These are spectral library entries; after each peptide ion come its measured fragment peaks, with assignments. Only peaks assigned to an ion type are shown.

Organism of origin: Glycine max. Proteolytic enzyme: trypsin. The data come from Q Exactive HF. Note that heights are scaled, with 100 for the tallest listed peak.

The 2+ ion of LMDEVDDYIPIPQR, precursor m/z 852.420
[136.076,4] immonium Y;[175.119,12] y1;[217.082,4] internal DE-CO;[217.137,24] a2;[226.118,4] internal PQ;
[229.118,2] internal EV;[245.077,16] internal DE;[245.131,8] b2;[247.075,6] internal MD;[303.177,2] y2;
[326.134,2] internal DEV-H2O;[330.129,2] internal VDD;[344.145,12] internal DEV;[360.158,16] b3;[376.117,11] internal MDE;
[383.203,17] y3-NH3;[392.181,2] internal DYI;[394.124,5] internal DDY;[400.230,56] y3;[459.170,4] internal DEVD;
[461.207,5] a4;[475.185,5] internal MDEV;[489.200,9] b4;[513.315,4] y4;[560.274,4] a5;
[588.264,3] b5;[593.344,4] y5-NH3;[610.367,100] y5;[723.451,18] y6;[886.516,21] y7;
[1001.539,17] y8;[1116.568,37] y9;[1215.636,15] y10;[1344.681,6] y11;[1459.704,15] y12
Posterior probability: 0.99